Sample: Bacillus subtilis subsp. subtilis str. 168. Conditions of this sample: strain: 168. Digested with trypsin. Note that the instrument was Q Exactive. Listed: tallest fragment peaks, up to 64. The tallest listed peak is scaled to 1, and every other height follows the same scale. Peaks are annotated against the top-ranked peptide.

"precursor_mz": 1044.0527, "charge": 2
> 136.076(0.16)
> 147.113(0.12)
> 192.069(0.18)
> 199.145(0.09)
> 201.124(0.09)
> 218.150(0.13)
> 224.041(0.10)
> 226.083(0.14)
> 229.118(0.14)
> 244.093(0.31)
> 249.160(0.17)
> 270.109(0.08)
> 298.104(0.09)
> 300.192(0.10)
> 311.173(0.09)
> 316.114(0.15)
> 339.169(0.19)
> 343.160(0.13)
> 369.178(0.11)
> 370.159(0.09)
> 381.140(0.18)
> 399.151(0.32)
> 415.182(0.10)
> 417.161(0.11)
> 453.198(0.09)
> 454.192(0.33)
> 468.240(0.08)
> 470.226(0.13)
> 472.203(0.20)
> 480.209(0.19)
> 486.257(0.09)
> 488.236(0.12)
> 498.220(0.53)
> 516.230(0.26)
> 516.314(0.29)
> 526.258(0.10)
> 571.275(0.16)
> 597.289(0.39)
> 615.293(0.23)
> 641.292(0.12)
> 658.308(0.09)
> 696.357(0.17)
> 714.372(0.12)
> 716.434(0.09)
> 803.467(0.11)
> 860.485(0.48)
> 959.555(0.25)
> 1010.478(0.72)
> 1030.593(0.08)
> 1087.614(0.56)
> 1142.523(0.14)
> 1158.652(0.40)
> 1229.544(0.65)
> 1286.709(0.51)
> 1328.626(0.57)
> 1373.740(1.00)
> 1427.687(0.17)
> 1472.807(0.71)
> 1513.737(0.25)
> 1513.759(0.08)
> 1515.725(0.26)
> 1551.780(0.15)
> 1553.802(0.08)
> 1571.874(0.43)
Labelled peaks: 147.11: y1, 199.15: VV internal, 201.12: y2-NH3, 218.15: y2, 298.10: b3-H2O, 300.19: TVV internal, 316.11: b3, 399.15: b4-H2O, 417.16: b4, 488.24: a5, 498.22: b5-H2O, 516.23: b5, 516.31: y5, 597.29: b6-H2O, 615.29: b6, 696.36: b7-H2O, 714.37: b7, 716.43: y7, 803.47: y8, 860.49: y9, 959.56: y10, 1030.59: y11, 1087.61: y12, 1158.65: y13, 1286.71: y15, 1373.74: y16, 1472.81: y17, 1571.87: y18
Call: EGETVVVSGAAGAVGSTVGQIAK (prob. 0.99)
PTMs: none; Formula: C88H151N25O33; Theoretical neutral mass: 2086.0906 Da; Precursor mass error: +0.1 ppm; From protein: Putative NADP-dependent oxidoreductase YfmJ (yfmJ, O34812); Position in protein: 145-167; Species: Bacillus subtilis; Precursor neutral mass: 2086.091 Da; Residues whose order the peaks leave open: E1-E3, G9-A10, T17-V18, G19-I21